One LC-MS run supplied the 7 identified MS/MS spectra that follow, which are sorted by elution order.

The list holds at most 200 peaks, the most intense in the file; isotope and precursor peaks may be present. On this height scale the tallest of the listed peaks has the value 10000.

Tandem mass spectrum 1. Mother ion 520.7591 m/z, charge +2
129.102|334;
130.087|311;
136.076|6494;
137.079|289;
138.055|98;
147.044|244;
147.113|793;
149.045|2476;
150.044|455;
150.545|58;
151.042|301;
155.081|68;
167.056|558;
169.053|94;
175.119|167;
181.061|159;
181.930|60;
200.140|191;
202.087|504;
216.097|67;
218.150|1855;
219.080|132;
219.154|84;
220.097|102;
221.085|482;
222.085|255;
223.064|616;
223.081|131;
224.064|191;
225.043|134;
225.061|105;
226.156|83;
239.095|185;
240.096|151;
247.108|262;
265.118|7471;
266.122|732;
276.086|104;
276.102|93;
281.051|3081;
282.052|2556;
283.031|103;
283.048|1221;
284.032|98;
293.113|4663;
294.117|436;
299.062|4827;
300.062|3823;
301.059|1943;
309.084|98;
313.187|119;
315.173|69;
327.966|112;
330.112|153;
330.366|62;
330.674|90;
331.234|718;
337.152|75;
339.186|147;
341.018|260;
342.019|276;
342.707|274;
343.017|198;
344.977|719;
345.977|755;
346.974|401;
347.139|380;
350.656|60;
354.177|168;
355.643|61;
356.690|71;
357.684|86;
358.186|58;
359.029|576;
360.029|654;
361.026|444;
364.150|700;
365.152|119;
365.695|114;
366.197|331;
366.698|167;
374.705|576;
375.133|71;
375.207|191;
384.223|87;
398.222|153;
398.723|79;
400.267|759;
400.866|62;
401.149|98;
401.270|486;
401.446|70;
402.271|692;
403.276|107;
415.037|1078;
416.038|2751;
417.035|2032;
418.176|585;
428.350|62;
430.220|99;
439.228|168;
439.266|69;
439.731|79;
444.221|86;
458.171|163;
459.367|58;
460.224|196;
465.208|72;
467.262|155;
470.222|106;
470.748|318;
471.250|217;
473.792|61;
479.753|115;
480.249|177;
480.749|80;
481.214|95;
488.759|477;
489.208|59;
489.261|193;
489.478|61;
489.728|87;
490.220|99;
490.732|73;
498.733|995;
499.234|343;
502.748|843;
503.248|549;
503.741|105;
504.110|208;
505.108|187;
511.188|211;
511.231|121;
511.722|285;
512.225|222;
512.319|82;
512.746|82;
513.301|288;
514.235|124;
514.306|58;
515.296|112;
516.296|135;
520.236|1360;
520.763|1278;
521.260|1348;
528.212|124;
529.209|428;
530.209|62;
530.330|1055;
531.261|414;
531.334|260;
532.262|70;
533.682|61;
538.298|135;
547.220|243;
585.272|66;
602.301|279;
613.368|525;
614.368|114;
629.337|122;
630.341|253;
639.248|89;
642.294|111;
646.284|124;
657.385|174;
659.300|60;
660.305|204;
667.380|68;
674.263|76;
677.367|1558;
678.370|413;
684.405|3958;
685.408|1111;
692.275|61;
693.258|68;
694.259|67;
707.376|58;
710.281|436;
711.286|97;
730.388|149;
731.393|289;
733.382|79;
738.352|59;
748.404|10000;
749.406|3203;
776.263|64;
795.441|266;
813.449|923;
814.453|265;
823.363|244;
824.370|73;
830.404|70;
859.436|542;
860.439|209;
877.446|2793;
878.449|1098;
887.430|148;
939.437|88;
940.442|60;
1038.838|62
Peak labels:
y1 +K 147.11
y2 +A 218.15
y3 +I 331.23
y4 +A 402.27
y5 +Q 530.33
y6 +M[Oxidation] 677.37
y6(2+) 339.19
y7 +A 748.40
y7(2+) 374.71
y8 +E 877.45
y8(2+) 439.23
b2 +YE 293.11
b3 +A 364.15
b4 +M[Oxidation] 511.19
b5 +Q 639.25
b6 +A 710.28
b7 +I 823.36
y1-H2O 129.10
y1-NH3 130.09
y2-H2O 200.14
y5-NH3 513.30
y6-CH4SO 613.37
y6-NH3(2+) 330.67
y7-CH4SO 684.41
y7-CH4SO(2+) 342.71
y8-CH4SO 813.45
y8-H2O 859.44
y8-H2O(2+) 430.22
b6-CH4SO 646.28
b6-H2O 692.28
b6-NH3 693.26
b8-CH4SO 830.40
a2 265.12
p-CH4SO(2+) 488.76
internal AM[Oxidation] 219.08
internal M[Oxidation]Q 276.10
internal QAI 313.19
internal AM[Oxidation]Q 347.14
internal QAIA 384.22
internal AM[Oxidation]QA 418.18
internal M[Oxidation]QAI 460.22
immonium Y 136.08
immonium Y M+1 137.08
y2 M+1 219.15
a2 M+1 266.12
b2 M+1 294.12
b3 M+1 365.15
y7(2+) M+1 375.21
y4 M+1 403.28
y8(2+) M+1 439.73
p-CH4SO(2+) M+1 489.26
y5-NH3 M+1 514.31
y5 M+1 531.33
y6-CH4SO M+1 614.37
y6 M+1 678.37
y7-CH4SO M+1 685.41
b6 M+1 711.29
y7 M+1 749.41
y8-CH4SO M+1 814.45
b7 M+1 824.37
y8-H2O M+1 860.44
y8 M+1 878.45
Proposed peptides:
1. YEAM[Oxidation]QAIAK, very strong, 99%
Mods: oxidation on M4
Error: +2.7 ppm

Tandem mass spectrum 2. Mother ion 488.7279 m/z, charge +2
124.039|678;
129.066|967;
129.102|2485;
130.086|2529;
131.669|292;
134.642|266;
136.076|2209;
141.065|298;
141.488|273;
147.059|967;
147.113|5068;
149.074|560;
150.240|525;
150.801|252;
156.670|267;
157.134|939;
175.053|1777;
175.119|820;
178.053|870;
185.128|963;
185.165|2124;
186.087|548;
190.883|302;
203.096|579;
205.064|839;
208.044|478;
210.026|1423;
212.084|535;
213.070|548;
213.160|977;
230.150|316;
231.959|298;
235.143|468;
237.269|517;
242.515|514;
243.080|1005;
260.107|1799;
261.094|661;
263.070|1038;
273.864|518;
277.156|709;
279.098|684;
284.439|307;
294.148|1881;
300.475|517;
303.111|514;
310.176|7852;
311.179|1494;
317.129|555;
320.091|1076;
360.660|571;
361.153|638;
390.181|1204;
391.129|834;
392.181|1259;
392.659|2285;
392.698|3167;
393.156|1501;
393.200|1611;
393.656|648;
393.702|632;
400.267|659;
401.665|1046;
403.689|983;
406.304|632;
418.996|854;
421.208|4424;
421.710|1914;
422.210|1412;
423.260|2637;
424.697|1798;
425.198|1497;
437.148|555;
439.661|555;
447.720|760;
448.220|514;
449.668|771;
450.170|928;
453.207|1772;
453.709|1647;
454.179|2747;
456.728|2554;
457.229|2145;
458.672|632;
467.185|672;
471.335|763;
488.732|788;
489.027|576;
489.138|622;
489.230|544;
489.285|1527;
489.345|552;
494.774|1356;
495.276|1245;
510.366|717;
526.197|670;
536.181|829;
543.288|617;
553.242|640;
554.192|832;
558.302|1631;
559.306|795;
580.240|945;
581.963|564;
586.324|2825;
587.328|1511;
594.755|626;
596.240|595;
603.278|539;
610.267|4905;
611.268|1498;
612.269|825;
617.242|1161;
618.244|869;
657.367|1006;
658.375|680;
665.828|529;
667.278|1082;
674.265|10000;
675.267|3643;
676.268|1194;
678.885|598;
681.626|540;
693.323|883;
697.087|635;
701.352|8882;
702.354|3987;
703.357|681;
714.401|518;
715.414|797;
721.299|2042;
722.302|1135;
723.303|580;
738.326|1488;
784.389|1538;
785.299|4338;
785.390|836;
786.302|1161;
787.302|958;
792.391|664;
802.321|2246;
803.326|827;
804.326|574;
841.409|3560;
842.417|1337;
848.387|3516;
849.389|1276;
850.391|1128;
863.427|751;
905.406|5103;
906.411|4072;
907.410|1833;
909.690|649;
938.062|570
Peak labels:
y1 +K 147.11
y2 +Y 310.18
y3 +L 423.26
y4 +Y 586.32
y5 +D 701.35
y6 +M[Oxidation] 848.39
y6(2+) 424.70
y7 +G 905.41
y7(2+) 453.21
b2 +AG 129.07
b4 +M[Oxidation]D 391.13
b5 +Y 554.19
b6 +L 667.28
y1-H2O 129.10
y1-NH3 130.09
y6-CH4SO 784.39
y6-CH4SO(2+) 392.70
y7-CH4SO 841.41
y7-CH4SO(2+) 421.21
b5-H2O 536.18
b6-CH4SO 603.28
a5 526.20
p-CH4SO(2+) 456.73
internal GM[Oxidation]D 320.09
internal DYL 392.18
immonium Y 136.08
y2 M+1 311.18
y6-CH4SO(2+) M+1 393.20
y6-CH4SO(2+) M+2 393.70
y7-CH4SO(2+) M+1 421.71
y7-CH4SO(2+) M+2 422.21
y6(2+) M+1 425.20
y7(2+) M+1 453.71
p-CH4SO(2+) M+1 457.23
y4 M+1 587.33
y5 M+1 702.35
y5 M+2 703.36
y6-CH4SO M+1 785.39
y7-CH4SO M+1 842.42
y6 M+1 849.39
y6 M+2 850.39
y7 M+1 906.41
y7 M+2 907.41
Proposed peptides:
1. AGM[Oxidation]DYLYK, very strong, 99%
Mods: oxidation on M3
Error: +4.2 ppm

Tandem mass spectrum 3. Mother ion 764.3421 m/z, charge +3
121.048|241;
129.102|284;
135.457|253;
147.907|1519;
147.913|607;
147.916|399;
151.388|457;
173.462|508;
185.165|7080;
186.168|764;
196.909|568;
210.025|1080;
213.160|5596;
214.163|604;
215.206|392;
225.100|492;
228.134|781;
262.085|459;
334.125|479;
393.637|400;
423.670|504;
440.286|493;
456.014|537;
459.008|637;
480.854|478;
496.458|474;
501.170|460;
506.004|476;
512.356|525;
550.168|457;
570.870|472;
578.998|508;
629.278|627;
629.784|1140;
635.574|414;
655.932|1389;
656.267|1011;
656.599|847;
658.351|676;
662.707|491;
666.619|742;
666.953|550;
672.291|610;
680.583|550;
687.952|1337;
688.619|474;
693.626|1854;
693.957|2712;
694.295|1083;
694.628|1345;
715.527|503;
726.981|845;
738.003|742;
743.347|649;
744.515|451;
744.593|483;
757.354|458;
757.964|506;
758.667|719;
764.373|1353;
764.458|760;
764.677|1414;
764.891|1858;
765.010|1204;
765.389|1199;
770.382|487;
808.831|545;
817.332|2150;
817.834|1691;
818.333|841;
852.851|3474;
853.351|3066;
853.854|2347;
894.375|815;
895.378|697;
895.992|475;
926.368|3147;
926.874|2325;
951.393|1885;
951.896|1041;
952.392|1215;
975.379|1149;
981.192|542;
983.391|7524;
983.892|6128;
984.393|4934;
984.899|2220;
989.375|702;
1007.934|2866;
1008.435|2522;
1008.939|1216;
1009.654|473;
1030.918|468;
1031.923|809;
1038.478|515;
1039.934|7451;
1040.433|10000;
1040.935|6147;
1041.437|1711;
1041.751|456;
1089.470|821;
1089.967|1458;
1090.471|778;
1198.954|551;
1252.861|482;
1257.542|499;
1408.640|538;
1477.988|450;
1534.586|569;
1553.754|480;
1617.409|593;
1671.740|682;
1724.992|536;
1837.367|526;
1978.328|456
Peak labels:
y10 1257.54
y10(2+) 629.28
y13(2+) +C[Carbamidomethyl]TD 817.33
y14(2+) +A 852.85
y15(2+) +M[Oxidation] 926.37
y16(2+) +N 983.39
y16(3+) 655.93
y17(2+) +I 1039.93
y17(3+) 693.63
y18(2+) +V 1089.47
b2 +IV 213.16
b4 +IN 440.29
b6 +M[Oxidation]A 658.35
y1-H2O 129.10
y15-CH4SO(2+) 894.38
y16-CH4SO(2+) 951.39
y17-CH4SO(2+) 1007.93
y17-H2O(2+) 1030.92
a2 185.17
p-NH3(3+) 758.67
internal IN 228.13
internal NM[Oxidation] 262.09
a2 M+1 186.17
b2 M+1 214.16
y16(3+) M+1 656.27
y16(3+) M+2 656.60
y17(3+) M+1 693.96
y17(3+) M+2 694.30
y17(3+) M+3 694.63
y13(2+) M+1 817.83
y13(2+) M+2 818.33
y14(2+) M+1 853.35
y14(2+) M+2 853.85
y15(2+) M+1 926.87
y16-CH4SO(2+) M+1 951.90
y16-CH4SO(2+) M+2 952.39
y16(2+) M+1 983.89
y16(2+) M+2 984.39
y16(2+) M+3 984.90
y17-CH4SO(2+) M+1 1008.44
y17-CH4SO(2+) M+2 1008.94
y17(2+) M+1 1040.43
y17(2+) M+2 1040.94
y17(2+) M+3 1041.44
y18(2+) M+1 1089.97
y18(2+) M+2 1090.47
Proposed peptides:
1. IVINM[Oxidation]AC[Carbamidomethyl]TDC[Carbamidomethyl]GERNYTTEK, strong, 90%
Mods: oxidation on M5, carbamidomethylation on C7 and carbamidomethylation on C10
Error: +0.7 ppm

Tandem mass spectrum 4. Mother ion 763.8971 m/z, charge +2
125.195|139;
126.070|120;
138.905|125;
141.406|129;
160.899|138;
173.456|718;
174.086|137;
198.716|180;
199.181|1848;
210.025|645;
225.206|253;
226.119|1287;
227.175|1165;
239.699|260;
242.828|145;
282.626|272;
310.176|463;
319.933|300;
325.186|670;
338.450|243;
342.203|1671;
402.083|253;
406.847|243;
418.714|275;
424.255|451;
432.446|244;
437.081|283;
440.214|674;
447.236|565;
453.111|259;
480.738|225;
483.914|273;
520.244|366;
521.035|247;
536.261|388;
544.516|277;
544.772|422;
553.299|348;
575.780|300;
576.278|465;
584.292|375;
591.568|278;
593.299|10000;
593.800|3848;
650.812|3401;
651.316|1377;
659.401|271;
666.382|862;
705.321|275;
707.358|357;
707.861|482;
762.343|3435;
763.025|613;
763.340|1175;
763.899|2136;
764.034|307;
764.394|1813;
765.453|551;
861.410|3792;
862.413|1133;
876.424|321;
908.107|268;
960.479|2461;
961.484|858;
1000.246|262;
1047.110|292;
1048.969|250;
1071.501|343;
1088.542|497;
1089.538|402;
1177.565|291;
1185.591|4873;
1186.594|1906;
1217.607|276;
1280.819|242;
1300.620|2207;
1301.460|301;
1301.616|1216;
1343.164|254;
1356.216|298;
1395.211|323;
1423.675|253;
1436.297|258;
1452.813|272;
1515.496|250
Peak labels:
y2 +YK 310.18
y3 +H 447.24
y4 +E 576.28
y5 +E 705.32
y7 +VG 861.41
y8 +V 960.48
y8(2+) 480.74
y9 +Q 1088.54
y9(2+) 544.77
y10 +P 1185.59
y10(2+) 593.30
y11 +D 1300.62
y11(2+) 650.81
y12(2+) +L 707.36
b2 +IL 227.18
b3 +D 342.20
b6 +PQV 666.38
b11 1217.61
y9-NH3 1071.50
y9-NH3(2+) 536.26
y10-H2O(2+) 584.29
a2 199.18
p(2+) 763.90
internal PQ 226.12
internal PQV 325.19
internal PQVV 424.26
internal DPQV 440.21
y10(2+) M+1 593.80
y11(2+) M+1 651.32
y12(2+) M+1 707.86
p(2+) M+1 764.39
y7 M+1 862.41
y8 M+1 961.48
y9 M+1 1089.54
y10 M+1 1186.59
y11 M+1 1301.62
Proposed peptides:
1. ILDPQVVGEEHYK, very strong, 99%
Mods: none
Error: +1.3 ppm

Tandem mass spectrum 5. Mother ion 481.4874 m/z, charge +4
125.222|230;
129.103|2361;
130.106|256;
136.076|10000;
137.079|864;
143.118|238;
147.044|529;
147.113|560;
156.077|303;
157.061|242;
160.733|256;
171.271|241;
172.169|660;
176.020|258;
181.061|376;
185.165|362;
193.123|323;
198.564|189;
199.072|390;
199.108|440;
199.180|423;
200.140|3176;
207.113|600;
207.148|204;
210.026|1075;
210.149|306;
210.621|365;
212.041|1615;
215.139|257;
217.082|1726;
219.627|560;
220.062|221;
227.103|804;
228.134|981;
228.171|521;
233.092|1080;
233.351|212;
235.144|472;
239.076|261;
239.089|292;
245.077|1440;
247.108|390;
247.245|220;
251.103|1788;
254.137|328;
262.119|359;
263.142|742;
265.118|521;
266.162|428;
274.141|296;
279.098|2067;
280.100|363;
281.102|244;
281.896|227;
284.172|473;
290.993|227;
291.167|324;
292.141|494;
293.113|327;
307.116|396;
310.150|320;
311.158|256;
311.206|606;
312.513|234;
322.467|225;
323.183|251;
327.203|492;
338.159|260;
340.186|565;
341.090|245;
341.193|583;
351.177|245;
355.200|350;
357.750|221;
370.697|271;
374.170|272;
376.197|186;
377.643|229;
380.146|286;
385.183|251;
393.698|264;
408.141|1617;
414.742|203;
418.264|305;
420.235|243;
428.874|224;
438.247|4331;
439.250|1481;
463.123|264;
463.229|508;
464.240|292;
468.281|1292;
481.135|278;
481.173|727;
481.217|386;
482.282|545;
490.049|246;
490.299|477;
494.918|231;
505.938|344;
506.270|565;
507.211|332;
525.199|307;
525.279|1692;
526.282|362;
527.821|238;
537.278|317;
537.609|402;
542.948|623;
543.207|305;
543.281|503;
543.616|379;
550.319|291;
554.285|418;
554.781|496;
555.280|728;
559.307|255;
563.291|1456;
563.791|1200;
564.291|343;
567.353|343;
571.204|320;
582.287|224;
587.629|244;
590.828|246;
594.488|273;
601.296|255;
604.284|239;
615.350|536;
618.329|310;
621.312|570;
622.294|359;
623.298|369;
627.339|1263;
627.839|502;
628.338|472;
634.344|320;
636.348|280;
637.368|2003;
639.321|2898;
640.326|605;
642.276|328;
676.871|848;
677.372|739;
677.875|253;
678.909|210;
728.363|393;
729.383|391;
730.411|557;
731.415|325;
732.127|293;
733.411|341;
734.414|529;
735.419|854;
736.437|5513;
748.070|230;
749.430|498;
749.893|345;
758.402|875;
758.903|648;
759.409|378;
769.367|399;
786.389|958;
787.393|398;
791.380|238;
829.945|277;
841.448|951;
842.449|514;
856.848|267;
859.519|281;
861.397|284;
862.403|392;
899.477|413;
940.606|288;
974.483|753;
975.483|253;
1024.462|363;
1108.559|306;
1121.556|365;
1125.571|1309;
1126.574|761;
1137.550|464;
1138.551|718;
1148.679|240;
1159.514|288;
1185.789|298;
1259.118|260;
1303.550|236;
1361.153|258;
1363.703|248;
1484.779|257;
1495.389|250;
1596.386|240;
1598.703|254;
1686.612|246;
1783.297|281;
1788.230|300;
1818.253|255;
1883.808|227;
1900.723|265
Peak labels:
y1 +K 147.11
y2 +H 284.17
y3 +G 341.19
y4 +P 438.25
y4(2+) 219.63
y5 +S 525.28
y5(2+) 263.14
y6 +N 639.32
y7 +F 786.39
y7(2+) 393.70
y8 +L 899.48
y10 +PE 1125.57
y10(2+) 563.29
y11(2+) +K 627.34
y12(2+) +V 676.87
y13(2+) +Y 758.40
y13(3+) 505.94
b2 +YD 279.10
b3 +E 408.14
b4 +Y 571.20
b8 1024.46
b9 +L 1137.55
y1-H2O 129.10
y2-H2O 266.16
y3-H2O 323.18
y4-H2O 420.24
y5-H2O(2+) 254.14
y6-H2O 621.31
y6-NH3 622.29
y6-H2O(2+) 311.16
y7-NH3 769.37
y7-NH3(2+) 385.18
y10-H2O(2+) 554.29
y10-NH3(2+) 554.78
y11-H2O(2+) 618.33
y13-NH3(2+) 749.89
a2 251.10
a3 380.15
a4 543.21
internal PE-CO 199.11
internal DE-CO 217.08
internal PE 227.10
internal VK 228.17
internal DE 245.08
internal FN 262.12
internal EY-CO 265.12
internal PGH 292.14
internal EY 293.11
internal PEL 340.19
internal KPE 355.20
internal KPEL 468.28
internal DEYV 507.21
internal PELFN 601.30
immonium Y 136.08
y1-H2O M+1 130.11
immonium Y M+1 137.08
b2 M+1 280.10
y4 M+1 439.25
y13(3+) M+1 506.27
y5 M+1 526.28
y10(2+) M+1 563.79
y10(2+) M+2 564.29
y11(2+) M+1 627.84
y11(2+) M+2 628.34
y6 M+1 640.33
y12(2+) M+1 677.37
y12(2+) M+2 677.88
y13(2+) M+1 758.90
y13(2+) M+2 759.41
y7 M+1 787.39
y10 M+1 1126.57
Proposed peptides:
1. YDEYVKPELFNSPGHK, very strong, 99%
Mods: none
Error: -0.3 ppm

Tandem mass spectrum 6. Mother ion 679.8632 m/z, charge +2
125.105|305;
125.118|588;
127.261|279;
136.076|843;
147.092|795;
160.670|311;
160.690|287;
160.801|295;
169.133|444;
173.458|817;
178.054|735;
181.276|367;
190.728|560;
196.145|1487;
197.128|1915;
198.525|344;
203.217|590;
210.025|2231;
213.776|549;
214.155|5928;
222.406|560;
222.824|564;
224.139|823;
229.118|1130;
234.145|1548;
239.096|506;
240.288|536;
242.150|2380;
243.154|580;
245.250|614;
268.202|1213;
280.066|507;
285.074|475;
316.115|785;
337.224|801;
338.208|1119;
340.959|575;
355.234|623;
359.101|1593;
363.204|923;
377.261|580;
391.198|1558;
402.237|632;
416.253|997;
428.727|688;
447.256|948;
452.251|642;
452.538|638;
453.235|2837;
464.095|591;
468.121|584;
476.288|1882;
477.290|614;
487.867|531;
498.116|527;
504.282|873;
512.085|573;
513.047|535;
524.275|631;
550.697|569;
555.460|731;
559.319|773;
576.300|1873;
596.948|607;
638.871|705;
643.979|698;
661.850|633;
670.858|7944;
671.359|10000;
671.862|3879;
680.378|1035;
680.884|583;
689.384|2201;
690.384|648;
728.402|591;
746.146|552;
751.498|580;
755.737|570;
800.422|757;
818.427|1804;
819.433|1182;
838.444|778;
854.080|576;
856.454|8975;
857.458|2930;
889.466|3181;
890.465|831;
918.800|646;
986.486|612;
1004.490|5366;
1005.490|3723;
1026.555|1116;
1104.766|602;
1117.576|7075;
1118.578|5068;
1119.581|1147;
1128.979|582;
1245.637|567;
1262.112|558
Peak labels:
y2 +SK 234.15
y4 +NV 447.26
y5 +E 576.30
y6 +I 689.38
y7 +E 818.43
y8 +A 889.47
y9 +D 1004.49
y10 +L 1117.58
b2 +QI 242.15
b3 +L 355.23
y7-H2O 800.42
y9-H2O 986.49
b2-H2O 224.14
b3-H2O 337.22
b3-NH3 338.21
b4-H2O 452.25
b4-NH3 453.24
b5-NH3 524.28
a2 214.16
p-H2O(2+) 670.86
internal LD 229.12
internal DAE 316.12
b2 M+1 243.15
p-H2O(2+) M+1 671.36
p-H2O(2+) M+2 671.86
y6 M+1 690.38
y7 M+1 819.43
y8 M+1 890.47
y9 M+1 1005.49
y10 M+1 1118.58
y10 M+2 1119.58
Proposed peptides:
1. QILDAEIENVSK, very strong, 99%
Mods: none
Error: +2.2 ppm

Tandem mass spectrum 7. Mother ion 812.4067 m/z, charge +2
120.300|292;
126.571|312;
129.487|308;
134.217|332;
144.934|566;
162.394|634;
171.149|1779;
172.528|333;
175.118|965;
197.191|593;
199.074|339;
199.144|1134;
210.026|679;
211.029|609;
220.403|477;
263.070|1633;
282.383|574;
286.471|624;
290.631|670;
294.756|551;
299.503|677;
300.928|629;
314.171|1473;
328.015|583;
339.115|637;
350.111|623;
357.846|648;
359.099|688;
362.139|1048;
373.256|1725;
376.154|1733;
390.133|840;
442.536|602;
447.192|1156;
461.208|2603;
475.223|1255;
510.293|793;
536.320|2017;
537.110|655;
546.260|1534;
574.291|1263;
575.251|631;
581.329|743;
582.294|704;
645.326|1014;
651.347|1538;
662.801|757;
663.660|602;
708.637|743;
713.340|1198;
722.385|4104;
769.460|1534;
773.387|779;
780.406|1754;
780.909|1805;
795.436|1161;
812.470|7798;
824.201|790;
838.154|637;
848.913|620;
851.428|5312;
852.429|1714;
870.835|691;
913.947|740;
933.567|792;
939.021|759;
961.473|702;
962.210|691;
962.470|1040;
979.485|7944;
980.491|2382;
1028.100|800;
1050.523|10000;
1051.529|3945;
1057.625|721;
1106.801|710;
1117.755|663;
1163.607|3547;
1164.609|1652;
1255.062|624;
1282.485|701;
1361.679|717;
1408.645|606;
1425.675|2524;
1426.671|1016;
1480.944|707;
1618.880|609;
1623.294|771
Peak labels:
y1 +R 175.12
y3 +VV 373.26
y4 +Y 536.32
y5 +D 651.35
y6 +A 722.39
y7 +E 851.43
y8 +Q 979.49
y9 +A 1050.52
y10 +L 1163.61
y12 +DM[Oxidation] 1425.68
y12(2+) 713.34
b2 +VV 199.14
b3 +D 314.17
b4 +M[Oxidation] 461.21
b5 +L 574.29
b6 +A 645.33
b7 +Q 773.39
y8-H2O 961.47
y12-CH4SO 1361.68
y12-NH3 1408.65
b5-CH4SO 510.29
b6-CH4SO 581.33
a2 171.15
p-CH4SO(2+) 780.41
internal DM[Oxidation] 263.07
internal VDM[Oxidation] 362.14
internal DM[Oxidation]L 376.15
internal DM[Oxidation]LA 447.19
internal VDM[Oxidation]L 475.22
p-CH4SO(2+) M+1 780.91
y7 M+1 852.43
y8 M+1 980.49
y9 M+1 1051.53
y10 M+1 1164.61
y12 M+1 1426.67
Proposed peptides:
1. VVDM[Oxidation]LAQEADYVVR, very strong, 99%
Mods: oxidation on M4
Error: +0.9 ppm

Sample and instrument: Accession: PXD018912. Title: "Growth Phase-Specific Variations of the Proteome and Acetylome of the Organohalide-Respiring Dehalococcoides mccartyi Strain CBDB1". Organism(s): Dehalococcoides mccartyi CBDB1. Urea lysis with freeze/thaw and sonication, DTT/IAA, trypsin digestion, C18 desalting; acetyl-lysine peptides enriched with PTMScan antibody beads; nanoLC C18 100 min gradient, Orbitrap Fusion or Q Exactive HF, HCD data-dependent acquisition. Enzyme used for proteolysis: trypsin.